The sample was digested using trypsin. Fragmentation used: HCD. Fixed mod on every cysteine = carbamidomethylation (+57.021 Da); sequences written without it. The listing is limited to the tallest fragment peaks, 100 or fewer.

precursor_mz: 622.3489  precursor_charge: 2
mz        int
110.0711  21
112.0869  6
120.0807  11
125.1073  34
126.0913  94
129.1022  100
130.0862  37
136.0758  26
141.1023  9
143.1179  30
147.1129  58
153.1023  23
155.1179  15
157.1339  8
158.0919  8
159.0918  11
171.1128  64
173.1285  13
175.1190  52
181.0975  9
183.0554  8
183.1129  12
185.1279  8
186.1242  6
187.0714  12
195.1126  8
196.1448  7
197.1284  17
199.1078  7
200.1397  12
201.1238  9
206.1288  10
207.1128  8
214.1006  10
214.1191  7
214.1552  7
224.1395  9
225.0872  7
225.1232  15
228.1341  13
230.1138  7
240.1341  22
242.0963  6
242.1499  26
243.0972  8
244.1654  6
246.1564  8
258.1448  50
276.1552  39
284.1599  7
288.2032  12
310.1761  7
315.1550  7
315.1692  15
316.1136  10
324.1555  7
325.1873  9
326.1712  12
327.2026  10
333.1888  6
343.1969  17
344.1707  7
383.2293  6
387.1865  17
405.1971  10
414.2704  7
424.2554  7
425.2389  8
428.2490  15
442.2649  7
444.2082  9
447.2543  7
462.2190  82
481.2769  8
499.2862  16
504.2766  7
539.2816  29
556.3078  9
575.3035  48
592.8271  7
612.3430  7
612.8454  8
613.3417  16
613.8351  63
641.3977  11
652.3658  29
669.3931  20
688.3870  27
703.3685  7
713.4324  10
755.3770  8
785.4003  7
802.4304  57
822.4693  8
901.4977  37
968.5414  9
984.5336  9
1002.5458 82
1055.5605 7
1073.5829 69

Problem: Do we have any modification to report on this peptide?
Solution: Yes. The peptide carries the following: acetylation on the N-terminus.

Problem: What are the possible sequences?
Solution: {"(ac)-KATVNLLGEEK": "firm"}

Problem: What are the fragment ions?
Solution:
* 129.1022 = y1-H2O
* 130.0862 = y1-NH3
* 143.1179 = a1
* 147.1129 = y1
* 171.1128 = b1
* 173.1285 = internal TV-CO
* 183.1129 = internal TV-H2O
* 186.1242 = internal VN-CO
* 187.0714 = internal GE
* 200.1397 = internal NL-CO
* 201.1238 = internal TV
* 214.1191 = internal VN
* 214.1552 = a2
* 224.1395 = b2-H2O
* 225.1232 = b2-NH3
* 228.1341 = internal NL
* 242.1499 = b2
* 258.1448 = y2-H2O
* 276.1552 = y2
* 316.1136 = internal GEE
* 325.1873 = b3-H2O
* 326.1712 = b3-NH3
* 327.2026 = internal VNL
* 343.1969 = b3
* 383.2293 = b7-NH3++
* 387.1865 = y3-H2O
* 405.1971 = y3
* 414.2704 = a4
* 424.2554 = b4-H2O
* 425.2389 = b4-NH3
* 428.2490 = internal TVNL
* 442.2649 = b4
* 444.2082 = y4-H2O
* 462.2190 = y4
* 539.2816 = b5-NH3
* 556.3078 = b5
* 575.3035 = y5
* 613.3417 = parent-H2O++
* 613.8351 = parent-NH3++
* 641.3977 = a6
* 652.3658 = b6-NH3
* 669.3931 = b6
* 688.3870 = y6
* 785.4003 = y7-NH3
* 802.4304 = y7
* 822.4693 = b8-NH3
* 901.4977 = y8
* 968.5414 = b9
* 984.5336 = y9-H2O
* 1002.5458 = y9
* 1073.5829 = y10

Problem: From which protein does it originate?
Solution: Receptor expression-enhancing protein 5 (REEP5, Q00765), residues 176 to 186.

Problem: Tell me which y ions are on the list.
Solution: y1, y2, y3, y4, y5, y6, y7, y8, y9 and y10.

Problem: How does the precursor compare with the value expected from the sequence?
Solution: The theoretical value, m/z 622.3483, yields a relative error of +1.0 ppm.

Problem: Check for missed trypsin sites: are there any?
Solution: Total missed: 1 (after K1).